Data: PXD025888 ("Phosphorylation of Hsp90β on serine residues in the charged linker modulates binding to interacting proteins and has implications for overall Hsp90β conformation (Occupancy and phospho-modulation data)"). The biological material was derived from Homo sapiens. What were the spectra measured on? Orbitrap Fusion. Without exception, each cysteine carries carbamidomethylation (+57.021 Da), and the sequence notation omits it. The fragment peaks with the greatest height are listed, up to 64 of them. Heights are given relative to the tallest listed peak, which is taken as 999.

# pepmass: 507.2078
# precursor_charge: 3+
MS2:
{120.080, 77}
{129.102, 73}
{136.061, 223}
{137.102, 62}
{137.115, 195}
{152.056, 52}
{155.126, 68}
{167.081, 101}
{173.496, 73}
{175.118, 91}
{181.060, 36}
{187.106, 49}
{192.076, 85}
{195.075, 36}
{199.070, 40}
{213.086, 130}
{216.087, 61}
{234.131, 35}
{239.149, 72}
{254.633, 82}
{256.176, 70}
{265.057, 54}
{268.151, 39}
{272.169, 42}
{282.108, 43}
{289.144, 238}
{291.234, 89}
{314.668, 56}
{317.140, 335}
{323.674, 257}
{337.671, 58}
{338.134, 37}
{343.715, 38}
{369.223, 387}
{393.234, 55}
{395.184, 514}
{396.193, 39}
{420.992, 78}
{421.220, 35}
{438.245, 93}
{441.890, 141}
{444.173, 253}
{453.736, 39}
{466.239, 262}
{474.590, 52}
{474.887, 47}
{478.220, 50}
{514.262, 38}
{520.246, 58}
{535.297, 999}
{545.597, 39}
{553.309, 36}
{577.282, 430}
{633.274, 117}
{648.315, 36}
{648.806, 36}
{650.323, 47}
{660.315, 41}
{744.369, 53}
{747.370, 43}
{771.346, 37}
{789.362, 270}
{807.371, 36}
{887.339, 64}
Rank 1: VRHDS(ph)PDPS(ph)PPR (firm, 99%)
Modified residues: phosphorylation on S5 and phosphorylation on S9
Molecular formula: C57H92N20O25P2
Explained intensity: 62%
Backbone bonds with an ion: 8 of 11
Measured neutral mass: 1518.602 Da
Marked peaks: b2-NH3^2 at 120.080; y1 at 175.118; PD internal at 213.086; b2-NH3 at 239.149; b4^2 at 254.633; b2 at 256.176; S(ph)P internal at 265.057; y5-H3PO4^2 at 268.151; y2 at 272.169; b5-H3PO4^2 at 289.144; y5^2 at 317.140; b6-H3PO4^2 at 337.671; b5^2 at 338.134; y3 at 369.223; b3 at 393.234; b7-H3PO4^2 at 395.184; y4-H3PO4 at 438.245; b7^2 at 444.173; y5-H3PO4 at 535.297; b5-H3PO4 at 577.282; y5 at 633.274; y6-H3PO4 at 650.323; y7-H3PO4 at 747.370; b7-H3PO4 at 789.362; b7 at 887.339